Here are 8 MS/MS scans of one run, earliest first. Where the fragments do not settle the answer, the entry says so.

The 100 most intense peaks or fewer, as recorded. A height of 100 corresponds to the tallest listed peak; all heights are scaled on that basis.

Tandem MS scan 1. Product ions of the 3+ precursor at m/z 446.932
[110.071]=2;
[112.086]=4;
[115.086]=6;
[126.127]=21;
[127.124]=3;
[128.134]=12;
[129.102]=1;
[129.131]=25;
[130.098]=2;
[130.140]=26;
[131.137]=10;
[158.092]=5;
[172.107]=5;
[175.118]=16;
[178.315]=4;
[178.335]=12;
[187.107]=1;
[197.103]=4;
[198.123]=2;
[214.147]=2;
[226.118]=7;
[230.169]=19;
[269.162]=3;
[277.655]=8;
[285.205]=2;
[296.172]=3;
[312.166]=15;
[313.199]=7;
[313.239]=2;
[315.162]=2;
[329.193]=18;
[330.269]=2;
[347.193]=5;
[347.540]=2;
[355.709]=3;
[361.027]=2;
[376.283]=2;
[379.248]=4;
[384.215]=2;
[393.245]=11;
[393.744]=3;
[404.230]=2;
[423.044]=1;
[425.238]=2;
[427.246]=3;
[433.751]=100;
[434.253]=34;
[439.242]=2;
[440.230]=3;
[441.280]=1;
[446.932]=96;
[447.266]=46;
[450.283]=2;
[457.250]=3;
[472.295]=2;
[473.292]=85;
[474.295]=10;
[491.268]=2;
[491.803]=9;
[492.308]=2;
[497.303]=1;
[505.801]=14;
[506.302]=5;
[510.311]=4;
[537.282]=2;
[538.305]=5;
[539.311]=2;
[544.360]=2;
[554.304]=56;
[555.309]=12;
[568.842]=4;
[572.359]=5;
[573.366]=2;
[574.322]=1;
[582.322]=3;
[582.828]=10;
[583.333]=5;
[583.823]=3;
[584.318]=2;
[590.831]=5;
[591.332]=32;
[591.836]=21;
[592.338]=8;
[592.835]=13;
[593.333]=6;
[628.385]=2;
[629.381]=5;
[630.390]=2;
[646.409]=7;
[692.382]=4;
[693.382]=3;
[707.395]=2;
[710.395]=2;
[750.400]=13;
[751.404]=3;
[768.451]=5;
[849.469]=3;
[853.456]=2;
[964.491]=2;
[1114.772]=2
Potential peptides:
1) [TMT6plex]-KDVGRPQPGR (medium, 70%)
2) K[TMT6plex]DVGRPQPGR (very low, 30%)
These differ only in where the modification sits.
Taxon: Homo sapiens
Ions assigned, taking the likeliest candidate: 112.086 [R-NH3 immonium] | 126.127 [reporter ion] | 127.124 [reporter ion] | 128.134 [reporter ion] | 129.131 [reporter ion] | 130.140 [reporter ion] | 131.137 [reporter ion] | 158.092 [y1-NH3] | 175.118 [y1] | 198.123 [int. PQ-CO] | 226.118 [int. PQ] | 230.169 [tag ion] | 277.655 [y5 2+] | 312.166 [y3-NH3] | 313.199 [int. VGR] | 329.193 [y3] | 330.269 [a1] | 347.193 [y6-NH3 2+] | 355.709 [y6 2+] | 384.215 [y7 2+] | 393.245 [b5 2+] | 393.744 [b5 2+ iso1] | 425.238 [y8-NH3 2+] | 433.751 [y8 2+] | 434.253 [y8 2+ iso1] | 439.242 [y4-H2O] | 440.230 [y4-NH3] | 446.932 [p 3+] | 447.266 [p 3+ iso1] | 457.250 [y4] | 473.292 [b2] | 474.295 [b2 iso1] | 491.268 [y9 2+] | 505.801 [b7 2+] | 506.302 [b7 2+ iso1] | 537.282 [y5-NH3] | 544.360 [a3] | 554.304 [y5] | 555.309 [y5 iso1] | 572.359 [b3] | 573.366 [b3 iso1] | 574.322 [b9-NH3 2+] | 629.381 [b4] | 630.390 [b4 iso1] | 710.395 [y6] | 750.400 [y7-NH3] | 751.404 [y7-NH3 iso1] | 768.451 [b5-NH3] | 849.469 [y8-NH3] | 964.491 [y9-NH3]

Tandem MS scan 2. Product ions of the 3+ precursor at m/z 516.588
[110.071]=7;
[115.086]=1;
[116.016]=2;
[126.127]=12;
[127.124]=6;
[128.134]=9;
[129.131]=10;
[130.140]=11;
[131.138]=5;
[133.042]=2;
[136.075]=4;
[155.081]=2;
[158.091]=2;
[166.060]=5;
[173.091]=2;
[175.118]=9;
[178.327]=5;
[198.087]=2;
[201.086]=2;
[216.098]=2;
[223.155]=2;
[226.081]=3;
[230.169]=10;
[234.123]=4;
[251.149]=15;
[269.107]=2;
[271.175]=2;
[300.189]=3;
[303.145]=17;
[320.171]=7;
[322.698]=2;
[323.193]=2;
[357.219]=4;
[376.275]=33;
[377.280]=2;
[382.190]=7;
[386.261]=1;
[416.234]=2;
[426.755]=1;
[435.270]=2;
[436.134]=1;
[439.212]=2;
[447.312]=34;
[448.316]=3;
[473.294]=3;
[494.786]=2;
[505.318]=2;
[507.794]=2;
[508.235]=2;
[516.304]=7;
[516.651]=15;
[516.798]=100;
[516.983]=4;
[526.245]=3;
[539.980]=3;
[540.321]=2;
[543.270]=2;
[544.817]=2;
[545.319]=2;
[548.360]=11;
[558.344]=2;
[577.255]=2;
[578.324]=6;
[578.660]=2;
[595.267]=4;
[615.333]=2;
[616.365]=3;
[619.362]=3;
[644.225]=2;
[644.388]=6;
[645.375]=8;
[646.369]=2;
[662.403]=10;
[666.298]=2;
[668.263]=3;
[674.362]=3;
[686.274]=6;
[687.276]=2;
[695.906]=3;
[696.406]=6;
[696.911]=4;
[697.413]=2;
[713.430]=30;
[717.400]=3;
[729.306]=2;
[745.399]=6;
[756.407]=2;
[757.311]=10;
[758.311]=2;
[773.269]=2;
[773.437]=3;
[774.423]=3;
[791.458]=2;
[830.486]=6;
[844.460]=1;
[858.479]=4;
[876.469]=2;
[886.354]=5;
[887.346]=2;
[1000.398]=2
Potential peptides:
1) IHMGSC[Carbamidomethyl]AENTAK[TMT6plex] (high, 99%)
Formula: C60[13C]4H107N18[15N]O21S2
Taxon: Homo sapiens
Ions assigned: 110.071 [H immonium] | 126.127 [reporter ion] | 127.124 [reporter ion] | 128.134 [reporter ion] | 129.131 [reporter ion] | 130.140 [reporter ion] | 131.138 [reporter ion] | 133.042 [C(cam) immonium] | 155.081 [int. TA-H2O] | 173.091 [int. TA] | 198.087 [int. NT-H2O] | 201.086 [int. AE] | 216.098 [int. NT] | 223.155 [a2] | 230.169 [tag ion] | 251.149 [b2] | 269.107 [int. HM] | 322.698 [y4-H2O 2+] | 323.193 [y4-NH3 2+] | 376.275 [y1] | 377.280 [y1 iso1] | 382.190 [b3] | 436.134 [int. MGSC[Carbamidomethyl]] | 439.212 [b4] | 447.312 [y2] | 448.316 [y2 iso1] | 508.235 [b5-H2O] | 526.245 [b5] | 548.360 [y3] | 644.388 [y4-H2O] | 645.375 [y4-NH3] | 662.403 [y4] | 668.263 [b6-H2O] | 686.274 [b6] | 687.276 [b6 iso1] | 757.311 [b7] | 758.311 [b7 iso1] | 773.437 [y5-H2O] | 774.423 [y5-NH3] | 886.354 [b8] | 1000.398 [b9]

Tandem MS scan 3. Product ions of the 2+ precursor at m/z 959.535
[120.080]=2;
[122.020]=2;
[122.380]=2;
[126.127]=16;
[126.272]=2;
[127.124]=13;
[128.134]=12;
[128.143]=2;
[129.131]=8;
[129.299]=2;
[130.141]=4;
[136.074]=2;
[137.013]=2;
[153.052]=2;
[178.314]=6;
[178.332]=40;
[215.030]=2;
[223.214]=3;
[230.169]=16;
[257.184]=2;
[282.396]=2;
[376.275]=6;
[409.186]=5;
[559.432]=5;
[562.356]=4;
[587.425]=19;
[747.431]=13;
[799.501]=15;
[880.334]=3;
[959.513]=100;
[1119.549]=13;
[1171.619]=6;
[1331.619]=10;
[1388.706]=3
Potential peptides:
1) [TMT6plex]-K[TMT6plex]PN[Deamidated]EGADGQWK[TMT6plex] (high, 99%)
Formula: C77[13C]12H139N18[15N]3O25
Taxon: Homo sapiens
Ions assigned: 126.127 [reporter ion] | 127.124 [reporter ion] | 128.134 [reporter ion] | 128.143 [reporter ion] | 129.131 [reporter ion] | 130.141 [reporter ion] | 230.169 [tag ion] | 376.275 [y1] | 559.432 [a1] | 562.356 [y2] | 587.425 [b1] | 747.431 [y4] | 799.501 [b3] | 1119.549 [y8] | 1171.619 [b7] | 1331.619 [y10]

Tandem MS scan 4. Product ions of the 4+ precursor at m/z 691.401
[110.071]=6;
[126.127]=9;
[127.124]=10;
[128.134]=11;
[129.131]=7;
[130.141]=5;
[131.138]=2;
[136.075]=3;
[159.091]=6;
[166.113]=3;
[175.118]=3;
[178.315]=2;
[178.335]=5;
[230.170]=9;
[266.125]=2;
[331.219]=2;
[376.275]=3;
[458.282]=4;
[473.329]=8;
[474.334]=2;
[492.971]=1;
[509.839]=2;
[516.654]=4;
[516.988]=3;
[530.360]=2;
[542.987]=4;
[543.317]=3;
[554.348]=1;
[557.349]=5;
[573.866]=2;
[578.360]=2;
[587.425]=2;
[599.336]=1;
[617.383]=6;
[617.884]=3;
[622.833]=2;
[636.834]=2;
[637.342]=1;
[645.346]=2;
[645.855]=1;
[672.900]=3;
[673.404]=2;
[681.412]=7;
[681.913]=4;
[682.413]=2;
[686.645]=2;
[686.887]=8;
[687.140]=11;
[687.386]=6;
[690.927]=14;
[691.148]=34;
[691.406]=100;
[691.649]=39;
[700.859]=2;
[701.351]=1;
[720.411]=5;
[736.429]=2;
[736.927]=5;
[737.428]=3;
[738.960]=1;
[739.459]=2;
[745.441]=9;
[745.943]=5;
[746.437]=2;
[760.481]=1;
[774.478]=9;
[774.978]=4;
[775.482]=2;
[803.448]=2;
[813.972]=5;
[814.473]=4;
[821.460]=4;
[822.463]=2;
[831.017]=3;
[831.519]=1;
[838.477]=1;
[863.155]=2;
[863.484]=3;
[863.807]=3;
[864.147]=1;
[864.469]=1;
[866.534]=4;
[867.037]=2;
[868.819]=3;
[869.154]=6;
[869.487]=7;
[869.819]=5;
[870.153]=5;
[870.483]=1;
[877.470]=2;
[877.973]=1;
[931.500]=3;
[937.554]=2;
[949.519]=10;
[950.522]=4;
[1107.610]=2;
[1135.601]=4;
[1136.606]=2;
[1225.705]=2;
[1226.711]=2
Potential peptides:
1) [TMT6plex]-K[TMT6plex]PPARPSAAAAAIAVAAAEEERR as its M+1 isotope (fairly high, 85%)
Formula: C114[13C]8H207N35[15N]2O35
Taxon: Homo sapiens
Ions assigned: 126.127 [reporter ion] | 127.124 [reporter ion] | 128.134 [reporter ion] | 129.131 [reporter ion] | 130.141 [reporter ion] | 131.138 [reporter ion] | 166.113 [y2 2+] | 175.118 [y1] | 230.170 [tag ion] | 331.219 [y2] | 492.971 [b11 3+] | 516.654 [b12 3+] | 516.988 [b12 3+ iso1] | 554.348 [b13 3+] | 587.425 [b1] | 686.645 [p-H2O 4+] | 686.887 [p-NH3 4+] | 687.140 [p-NH3 4+ iso1] | 687.386 [p-NH3 4+ iso2] | 691.148 [p 4+] | 738.960 [b11 2+] | 739.459 [b11 2+ iso1] | 774.478 [b12 2+] | 774.978 [b12 2+ iso1] | 775.482 [b12 2+ iso2] | 831.017 [b13 2+] | 831.519 [b13 2+ iso1] | 863.155 [b22 3+] | 863.484 [b22 3+ iso1] | 866.534 [b14 2+] | 867.037 [b14 2+ iso1] | 877.470 [y18 2+] | 877.973 [y18 2+ iso1]

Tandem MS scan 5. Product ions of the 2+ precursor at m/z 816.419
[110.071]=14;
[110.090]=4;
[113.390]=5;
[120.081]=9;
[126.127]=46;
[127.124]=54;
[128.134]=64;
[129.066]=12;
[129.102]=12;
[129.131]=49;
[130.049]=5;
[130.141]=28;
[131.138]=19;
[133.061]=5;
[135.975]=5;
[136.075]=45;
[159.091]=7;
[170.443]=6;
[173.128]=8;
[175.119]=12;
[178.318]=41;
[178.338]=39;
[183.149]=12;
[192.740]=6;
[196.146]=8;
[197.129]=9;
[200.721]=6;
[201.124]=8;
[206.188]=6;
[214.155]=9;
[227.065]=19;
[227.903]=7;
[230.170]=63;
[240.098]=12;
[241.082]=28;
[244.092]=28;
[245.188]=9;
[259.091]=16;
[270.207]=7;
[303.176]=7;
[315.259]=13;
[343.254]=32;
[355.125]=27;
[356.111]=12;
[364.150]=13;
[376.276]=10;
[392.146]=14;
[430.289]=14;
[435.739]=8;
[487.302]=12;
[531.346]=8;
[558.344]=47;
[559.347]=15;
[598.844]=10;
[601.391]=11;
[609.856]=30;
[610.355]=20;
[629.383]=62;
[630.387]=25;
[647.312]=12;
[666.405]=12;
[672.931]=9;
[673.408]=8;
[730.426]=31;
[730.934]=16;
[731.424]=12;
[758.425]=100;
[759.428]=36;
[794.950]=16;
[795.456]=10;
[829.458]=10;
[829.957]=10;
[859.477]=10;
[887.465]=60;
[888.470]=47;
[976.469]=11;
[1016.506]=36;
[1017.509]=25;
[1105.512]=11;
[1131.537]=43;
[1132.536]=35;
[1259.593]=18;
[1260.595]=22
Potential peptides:
1) [TMT6plex]-ISQAEEEDQQLL (high, 99%)
Formula: C66[13C]4H115N16[15N]O27
Taxon: Homo sapiens
Ions assigned: 126.127 [reporter ion] | 127.124 [reporter ion] | 128.134 [reporter ion] | 129.131 [reporter ion] | 130.141 [reporter ion] | 131.138 [reporter ion] | 230.170 [tag ion] | 245.188 [y2] | 315.259 [a1] | 343.254 [b1] | 430.289 [b2] | 558.344 [b3] | 559.347 [b3 iso1] | 601.391 [a4] | 629.383 [b4] | 630.387 [b4 iso1] | 730.426 [a5] | 731.424 [a5 iso1] | 758.425 [b5] | 759.428 [b5 iso1] | 859.477 [a6] | 887.465 [b6] | 888.470 [b6 iso1] | 1016.506 [b7] | 1017.509 [b7 iso1] | 1131.537 [b8] | 1132.536 [b8 iso1] | 1259.593 [b9] | 1260.595 [b9 iso1]

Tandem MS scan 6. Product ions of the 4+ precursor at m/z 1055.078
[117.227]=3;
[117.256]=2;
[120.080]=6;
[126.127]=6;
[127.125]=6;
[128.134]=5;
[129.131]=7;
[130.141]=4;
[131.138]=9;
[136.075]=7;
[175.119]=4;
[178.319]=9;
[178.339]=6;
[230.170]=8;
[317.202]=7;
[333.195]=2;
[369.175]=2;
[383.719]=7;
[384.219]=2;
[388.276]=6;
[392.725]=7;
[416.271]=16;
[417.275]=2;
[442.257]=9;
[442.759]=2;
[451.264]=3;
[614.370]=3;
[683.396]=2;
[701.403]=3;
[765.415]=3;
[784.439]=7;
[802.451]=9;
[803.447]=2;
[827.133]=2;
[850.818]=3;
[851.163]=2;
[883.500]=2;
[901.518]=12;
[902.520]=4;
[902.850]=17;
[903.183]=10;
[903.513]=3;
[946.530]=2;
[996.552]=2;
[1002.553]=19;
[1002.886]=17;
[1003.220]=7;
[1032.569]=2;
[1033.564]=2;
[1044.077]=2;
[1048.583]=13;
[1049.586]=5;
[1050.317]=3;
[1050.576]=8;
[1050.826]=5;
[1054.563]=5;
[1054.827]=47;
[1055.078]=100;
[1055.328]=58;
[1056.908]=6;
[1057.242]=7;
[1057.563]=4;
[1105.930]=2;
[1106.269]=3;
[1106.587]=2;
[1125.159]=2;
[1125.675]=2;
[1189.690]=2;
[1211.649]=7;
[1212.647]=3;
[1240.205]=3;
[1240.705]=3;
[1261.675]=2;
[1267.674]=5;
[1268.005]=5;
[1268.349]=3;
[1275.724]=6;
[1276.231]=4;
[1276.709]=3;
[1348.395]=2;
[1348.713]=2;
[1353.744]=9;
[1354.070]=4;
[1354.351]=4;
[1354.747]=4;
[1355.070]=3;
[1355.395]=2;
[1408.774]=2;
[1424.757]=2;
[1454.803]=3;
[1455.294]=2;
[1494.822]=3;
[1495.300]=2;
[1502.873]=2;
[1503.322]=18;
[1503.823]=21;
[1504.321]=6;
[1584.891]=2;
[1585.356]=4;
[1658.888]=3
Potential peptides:
1) [TMT6plex]-SVPTSTVFYPSDGVATEK[TMT6plex]AVELAANTK[TMT6plex]GIC[Carbamidomethyl]FIR as its M+1 isotope (high, 99%)
Formula: C181[13C]12H310N43[15N]3O56S
Taxon: Homo sapiens
Ions assigned: 120.080 [F immonium] | 126.127 [reporter ion] | 127.125 [reporter ion] | 128.134 [reporter ion] | 129.131 [reporter ion] | 130.141 [reporter ion] | 131.138 [reporter ion] | 136.075 [Y immonium] | 175.119 [y1] | 230.170 [tag ion] | 317.202 [b1] | 388.276 [a2] | 416.271 [b2] | 417.275 [b2 iso1] | 614.370 [b4] | 683.396 [b5-H2O] | 701.403 [b5] | 765.415 [y6] | 784.439 [b6-H2O] | 802.451 [b6] | 803.447 [b6 iso1] | 827.133 [y18 3+] | 850.818 [y19 3+] | 883.500 [b7-H2O] | 901.518 [b7] | 902.520 [b7 iso1] | 902.850 [y21 3+] | 903.183 [y21 3+ iso1] | 903.513 [y21 3+ iso2] | 946.530 [y15 2+] | 1002.553 [y24 3+] | 1002.886 [y24 3+ iso1] | 1003.220 [y24 3+ iso2] | 1048.583 [b8] | 1049.586 [b8 iso1] | 1050.317 [p-H2O 4+] | 1050.576 [p-NH3 4+] | 1050.826 [p-NH3 4+ iso1] | 1054.827 [p 4+] | 1055.078 [p 4+ iso1] | 1055.328 [p 4+ iso2] | 1056.908 [y25 3+] | 1057.242 [y25 3+ iso1] | 1105.930 [y26 3+] | 1106.269 [y26 3+ iso1] | 1125.159 [y16 2+] | 1189.690 [y17 2+] | 1211.649 [b9] | 1212.647 [b9 iso1] | 1240.205 [y18 2+] | 1240.705 [y18 2+ iso1] | 1267.674 [y31 3+] | 1268.005 [y31 3+ iso1] | 1268.349 [y31 3+ iso2] | 1275.724 [y19 2+] | 1276.231 [y19 2+ iso1] | 1408.774 [y10] | 1454.803 [y23 2+] | 1455.294 [y23 2+ iso1] | 1494.822 [y24-NH3 2+] | 1503.322 [y24 2+] | 1503.823 [y24 2+ iso1] | 1504.321 [y24 2+ iso2]

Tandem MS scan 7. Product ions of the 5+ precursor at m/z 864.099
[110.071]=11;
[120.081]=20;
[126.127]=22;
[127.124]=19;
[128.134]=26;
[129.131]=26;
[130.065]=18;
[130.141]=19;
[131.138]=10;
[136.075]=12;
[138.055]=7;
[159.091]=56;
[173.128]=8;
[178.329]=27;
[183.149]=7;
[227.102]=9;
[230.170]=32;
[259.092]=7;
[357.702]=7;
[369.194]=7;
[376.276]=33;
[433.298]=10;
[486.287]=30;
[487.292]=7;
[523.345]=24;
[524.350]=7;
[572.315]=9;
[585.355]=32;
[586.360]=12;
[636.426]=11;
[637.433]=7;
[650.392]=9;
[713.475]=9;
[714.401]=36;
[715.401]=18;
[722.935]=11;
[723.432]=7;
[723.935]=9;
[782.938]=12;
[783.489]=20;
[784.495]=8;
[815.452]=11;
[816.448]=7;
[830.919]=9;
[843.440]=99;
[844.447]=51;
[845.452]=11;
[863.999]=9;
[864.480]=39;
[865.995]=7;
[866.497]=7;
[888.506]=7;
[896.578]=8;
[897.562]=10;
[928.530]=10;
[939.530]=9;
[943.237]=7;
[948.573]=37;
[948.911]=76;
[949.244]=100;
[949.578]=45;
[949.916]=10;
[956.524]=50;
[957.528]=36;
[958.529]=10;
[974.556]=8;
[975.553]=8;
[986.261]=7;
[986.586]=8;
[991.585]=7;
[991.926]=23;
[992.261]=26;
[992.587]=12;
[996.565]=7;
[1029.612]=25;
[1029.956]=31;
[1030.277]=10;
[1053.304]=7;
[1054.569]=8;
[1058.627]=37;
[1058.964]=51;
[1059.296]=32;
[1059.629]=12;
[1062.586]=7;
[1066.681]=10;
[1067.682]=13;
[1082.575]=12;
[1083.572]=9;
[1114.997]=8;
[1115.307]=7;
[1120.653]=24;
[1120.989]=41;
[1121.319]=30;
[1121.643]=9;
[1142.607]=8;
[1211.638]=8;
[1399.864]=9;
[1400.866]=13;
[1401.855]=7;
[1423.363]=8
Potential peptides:
1) [TMT6plex]-GAQVEEIWSLEPENFEK[TMT6plex]LK[TMT6plex]PVHGLIFLFK[TMT6plex] as its M+2 isotope (medium, 80%)
2) [TMT6plex]-GAQVEEIWSLEPEN[Deamidated]FEK[TMT6plex]LK[TMT6plex]PVHGLIFLFK[TMT6plex] as its M+1 isotope (very low, 15%)
The 1 Da shift has two readings: isotope or deamidation.
Taxon: Homo sapiens
Ions assigned, taking the likeliest candidate: 110.071 [H immonium] | 120.081 [F immonium] | 126.127 [reporter ion] | 127.124 [reporter ion] | 128.134 [reporter ion] | 129.131 [reporter ion] | 130.141 [reporter ion] | 131.138 [reporter ion] | 159.091 [W immonium] | 227.102 [int. EP] | 230.170 [tag ion] | 259.092 [int. EE] | 376.276 [y1] | 486.287 [b3] | 487.292 [b3 iso1] | 523.345 [y2] | 524.350 [y2 iso1] | 585.355 [b4] | 586.360 [b4 iso1] | 636.426 [y3] | 637.433 [y3 iso1] | 714.401 [b5] | 715.401 [b5 iso1] | 783.489 [y4] | 784.495 [y4 iso1] | 843.440 [b6] | 844.447 [b6 iso1] | 845.452 [b6 iso2] | 896.578 [y5] | 928.530 [a7] | 948.573 [y18 3+] | 948.911 [y18 3+ iso1] | 949.244 [y18 3+ iso2] | 949.578 [y18 3+ iso3] | 956.524 [b7] | 957.528 [b7 iso1] | 958.529 [b7 iso2] | 991.585 [y19 3+] | 991.926 [y19 3+ iso1] | 992.261 [y19 3+ iso2] | 992.587 [y19 3+ iso3] | 1066.681 [y7] | 1067.682 [y7 iso1] | 1142.607 [b8] | 1211.638 [b9-H2O] | 1399.864 [y10] | 1400.866 [y10 iso1]

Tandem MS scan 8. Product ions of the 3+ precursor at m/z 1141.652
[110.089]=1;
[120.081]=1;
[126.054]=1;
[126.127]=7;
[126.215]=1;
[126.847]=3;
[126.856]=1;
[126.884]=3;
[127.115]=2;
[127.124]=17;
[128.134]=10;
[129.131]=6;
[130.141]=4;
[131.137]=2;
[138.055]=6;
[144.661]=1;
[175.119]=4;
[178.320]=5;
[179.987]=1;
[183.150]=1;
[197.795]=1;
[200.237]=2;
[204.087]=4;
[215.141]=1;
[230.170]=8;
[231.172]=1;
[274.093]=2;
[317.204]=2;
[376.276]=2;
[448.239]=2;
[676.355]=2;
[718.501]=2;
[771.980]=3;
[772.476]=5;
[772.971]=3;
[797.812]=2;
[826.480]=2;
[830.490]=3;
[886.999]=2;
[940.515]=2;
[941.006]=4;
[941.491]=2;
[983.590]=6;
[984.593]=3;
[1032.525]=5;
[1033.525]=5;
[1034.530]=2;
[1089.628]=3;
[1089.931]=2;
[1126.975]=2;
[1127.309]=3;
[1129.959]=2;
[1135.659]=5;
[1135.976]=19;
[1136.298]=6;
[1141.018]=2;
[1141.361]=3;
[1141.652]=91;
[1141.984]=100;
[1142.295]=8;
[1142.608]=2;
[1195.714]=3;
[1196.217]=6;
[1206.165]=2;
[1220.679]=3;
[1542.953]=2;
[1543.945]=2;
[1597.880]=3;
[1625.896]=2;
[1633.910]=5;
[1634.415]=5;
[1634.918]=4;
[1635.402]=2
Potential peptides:
1) [TMT6plex]-SMVEQLDK[TMT6plex]FLNDTTK[TMT6plex]PVGLLLSER as its M+2 isotope (medium, 70%)
2) [TMT6plex]-SMVEQLDK[TMT6plex]FLN[Deamidated]DTTK[TMT6plex]PVGLLLSER as its M+1 isotope (very low, 20%)
The 1 Da shift has two readings: isotope or deamidation.
Taxon: Homo sapiens
Ions assigned, taking the likeliest candidate: 120.081 [F immonium] | 126.127 [reporter ion] | 127.124 [reporter ion] | 128.134 [reporter ion] | 129.131 [reporter ion] | 130.141 [reporter ion] | 131.137 [reporter ion] | 175.119 [y1] | 230.170 [tag ion] | 231.172 [tag ion iso1] | 317.204 [b1] | 448.239 [b2] | 676.355 [b4] | 771.980 [y12 2+] | 772.476 [y12 2+ iso1] | 772.971 [y12 2+ iso2] | 983.590 [y9] | 984.593 [y9 iso1] | 1032.525 [b7] | 1033.525 [b7 iso1] | 1034.530 [b7 iso2] | 1542.953 [y12] | 1543.945 [y12 iso1]

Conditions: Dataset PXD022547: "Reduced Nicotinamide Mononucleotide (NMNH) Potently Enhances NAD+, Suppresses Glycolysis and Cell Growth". Organism: Homo sapiens. The study tests whether reduced nicotinamide mononucleotide (NMNH) raises NAD+ and NADH more strongly than NMN and how it affects glycolysis, the TCA cycle and cell growth. Proteomics of human cultured cells treated with NMNH or control used TMT sixplex labelling, so each run holds a mix of conditions, apparently split into HPLC fractions. Sample details: material: cultured cells. The peptides come from proteins digested with trypsin. Mass spectrometer Orbitrap Fusion Lumos, fragmentation HCD.